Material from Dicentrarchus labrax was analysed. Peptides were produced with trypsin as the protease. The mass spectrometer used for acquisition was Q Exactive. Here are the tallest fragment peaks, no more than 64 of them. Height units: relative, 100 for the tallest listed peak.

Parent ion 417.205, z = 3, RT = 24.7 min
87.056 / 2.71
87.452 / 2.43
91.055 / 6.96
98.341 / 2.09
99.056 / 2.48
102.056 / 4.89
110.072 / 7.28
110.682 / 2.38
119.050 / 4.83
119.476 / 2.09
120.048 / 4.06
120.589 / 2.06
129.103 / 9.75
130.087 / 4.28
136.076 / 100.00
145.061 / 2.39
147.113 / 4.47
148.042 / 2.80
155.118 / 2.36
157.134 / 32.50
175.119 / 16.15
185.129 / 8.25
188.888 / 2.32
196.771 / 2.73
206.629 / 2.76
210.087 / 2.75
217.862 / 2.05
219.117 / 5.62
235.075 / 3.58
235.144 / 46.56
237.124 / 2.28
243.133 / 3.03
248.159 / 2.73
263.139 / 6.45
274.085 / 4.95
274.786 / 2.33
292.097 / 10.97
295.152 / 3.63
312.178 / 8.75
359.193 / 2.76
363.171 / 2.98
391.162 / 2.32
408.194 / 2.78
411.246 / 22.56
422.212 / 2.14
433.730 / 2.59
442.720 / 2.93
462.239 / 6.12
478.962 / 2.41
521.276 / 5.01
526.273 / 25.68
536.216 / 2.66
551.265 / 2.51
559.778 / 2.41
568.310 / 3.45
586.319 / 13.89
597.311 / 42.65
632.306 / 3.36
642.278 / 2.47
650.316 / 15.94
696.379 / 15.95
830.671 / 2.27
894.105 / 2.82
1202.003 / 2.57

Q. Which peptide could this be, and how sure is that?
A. YVGSM[+15.9949]VADVHR (confident, 99%)

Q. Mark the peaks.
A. 175.12 y1, 312.18 y2, 411.25 y3, 526.27 y4, 597.31 y5, 696.38 y6, 422.21 y7^2, 263.14 b2, 295.15 y2-NH3, 536.22 b5-H2O, 235.14 a2, 145.06 internal GS, 235.08 internal SM[+15.9949], 274.09 internal GSM[+15.9949]-H2O, 292.10 internal GSM[+15.9949], 391.16 internal VGSM[+15.9949], 110.07 H immonium, 136.08 Y immonium